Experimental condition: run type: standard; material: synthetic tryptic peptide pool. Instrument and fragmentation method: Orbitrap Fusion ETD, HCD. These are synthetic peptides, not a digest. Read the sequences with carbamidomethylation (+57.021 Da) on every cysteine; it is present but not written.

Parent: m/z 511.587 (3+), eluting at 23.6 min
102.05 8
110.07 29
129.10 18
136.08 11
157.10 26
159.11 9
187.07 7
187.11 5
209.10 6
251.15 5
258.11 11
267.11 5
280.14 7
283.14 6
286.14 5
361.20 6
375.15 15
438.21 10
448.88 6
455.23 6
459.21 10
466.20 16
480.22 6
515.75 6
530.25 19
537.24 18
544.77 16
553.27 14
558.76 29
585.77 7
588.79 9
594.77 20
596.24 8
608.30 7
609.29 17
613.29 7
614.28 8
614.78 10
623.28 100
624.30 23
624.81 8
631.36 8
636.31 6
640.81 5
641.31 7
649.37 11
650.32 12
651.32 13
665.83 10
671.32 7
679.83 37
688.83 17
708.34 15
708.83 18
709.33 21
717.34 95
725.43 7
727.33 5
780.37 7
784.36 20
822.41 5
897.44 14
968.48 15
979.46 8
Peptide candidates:
1. VGEAAHALGNTGHEIG (confidence 99%)
Modified residues: none
Chemical formula: C64H101N21O23
Calculated mass: 1531.7379 Da
Bonds covered: 12 of 15
Order not shown by the fragments: T11-G12, E14-G16
Fragment assignments: y15++ (717.34), y14-H2O++ (679.83), H immonium (110.07), b2 (157.10), y7-H2O (709.33), y8 (784.36), a2 (129.10), y15-NH3++ (708.83), y14++ (688.83), y11-NH3++ (544.77), y10 (968.48), y15-H2O++ (708.34), y11++ (553.27), y9 (897.44), int(GEA) (258.11), y12++ (588.79), E immonium (102.05), b13++ (608.30), int(GE) (187.07), y6 (613.29), int(AAH) (280.14), int(AH) (209.10), y4 (455.23), b7 (636.31), b6++ (283.14), int(HE) (267.11), b3 (286.14), y7 (727.33)